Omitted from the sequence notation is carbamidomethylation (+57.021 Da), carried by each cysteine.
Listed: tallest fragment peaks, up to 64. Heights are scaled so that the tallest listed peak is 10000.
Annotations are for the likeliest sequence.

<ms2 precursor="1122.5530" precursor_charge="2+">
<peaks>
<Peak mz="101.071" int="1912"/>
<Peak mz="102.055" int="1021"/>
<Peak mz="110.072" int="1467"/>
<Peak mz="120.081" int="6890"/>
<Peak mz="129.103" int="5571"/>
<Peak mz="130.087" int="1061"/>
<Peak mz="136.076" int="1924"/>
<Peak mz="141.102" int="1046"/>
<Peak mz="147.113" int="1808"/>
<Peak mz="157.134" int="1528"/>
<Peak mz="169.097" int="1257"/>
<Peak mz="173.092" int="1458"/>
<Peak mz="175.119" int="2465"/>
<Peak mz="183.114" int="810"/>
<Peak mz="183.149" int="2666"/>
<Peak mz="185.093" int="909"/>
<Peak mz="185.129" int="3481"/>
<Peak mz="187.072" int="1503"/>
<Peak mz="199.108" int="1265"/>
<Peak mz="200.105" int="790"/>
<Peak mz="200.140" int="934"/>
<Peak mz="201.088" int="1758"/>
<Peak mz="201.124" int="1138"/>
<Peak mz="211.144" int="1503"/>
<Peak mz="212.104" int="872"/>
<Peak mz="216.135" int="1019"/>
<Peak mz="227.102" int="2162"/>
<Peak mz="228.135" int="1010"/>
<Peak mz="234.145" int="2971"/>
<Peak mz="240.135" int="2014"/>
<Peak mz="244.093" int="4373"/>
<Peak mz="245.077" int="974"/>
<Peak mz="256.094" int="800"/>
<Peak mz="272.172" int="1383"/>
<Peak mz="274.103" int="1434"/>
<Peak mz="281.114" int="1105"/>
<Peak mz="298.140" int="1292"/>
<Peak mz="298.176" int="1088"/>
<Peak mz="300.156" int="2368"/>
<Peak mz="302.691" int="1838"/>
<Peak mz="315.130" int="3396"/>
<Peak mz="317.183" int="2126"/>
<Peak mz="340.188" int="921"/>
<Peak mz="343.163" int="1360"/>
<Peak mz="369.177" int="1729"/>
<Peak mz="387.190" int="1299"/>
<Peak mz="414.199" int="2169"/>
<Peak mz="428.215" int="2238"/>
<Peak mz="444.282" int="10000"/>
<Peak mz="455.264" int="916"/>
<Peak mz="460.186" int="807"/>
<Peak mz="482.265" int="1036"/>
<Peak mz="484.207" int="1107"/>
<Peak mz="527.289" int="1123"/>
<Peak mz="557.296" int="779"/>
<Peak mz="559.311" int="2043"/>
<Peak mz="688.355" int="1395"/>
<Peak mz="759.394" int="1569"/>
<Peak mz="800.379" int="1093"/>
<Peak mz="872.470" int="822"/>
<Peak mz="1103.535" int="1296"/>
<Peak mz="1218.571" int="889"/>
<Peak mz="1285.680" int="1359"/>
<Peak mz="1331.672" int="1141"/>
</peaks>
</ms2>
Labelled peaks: 444.282: y4, 129.103: y1-H2O, 185.129: b2, 315.130: ADQ internal, 234.145: y2, 300.156: b3, 428.215: b4, 414.199: ADQV internal, 559.311: y5, 101.071: Imm-Q, 147.113: y1, 759.394: y7, 157.134: a2, 274.103: SDA internal, 688.355: y6, 343.163: DQV internal, 387.190: SDAI internal, 1103.535: y10, 527.289: b5, 800.379: b8, 298.176: PLS internal, 130.087: y1-NH3, 102.055: Imm-E, 216.135: y2-H2O, 1218.571: y11, 872.470: y8, 460.186: LDAC internal, 256.094: SDA-H2O internal
Possible sequences: {"IADQVSDAILDACLAEDPLSK": "confident, 99%"}
Modifications: only the fixed ones; Monoisotopic mass: 2243.0991 Da; Error: -3.4 ppm; Matched intensity: 50%; Bond coverage: 14 of 20; Residues the ladder does not order: I1-A2, S6-A8, A12-C13, P18-L19

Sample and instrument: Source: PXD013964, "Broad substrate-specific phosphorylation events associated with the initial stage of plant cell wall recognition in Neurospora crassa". Material from Neurospora crassa was analysed. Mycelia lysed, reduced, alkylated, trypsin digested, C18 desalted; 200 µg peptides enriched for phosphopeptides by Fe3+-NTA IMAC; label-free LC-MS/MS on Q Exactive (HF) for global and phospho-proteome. Conditions of this sample: strain: FGSC 2489; genotype: wild type; medium: Vogel's salts, pre-grown on 2% sucrose; treatment: glucomannodextrins; dose: 2 mM; time: 2 minute; extract: IMAC phosphopeptide enrichment. Cleaved with trypsin.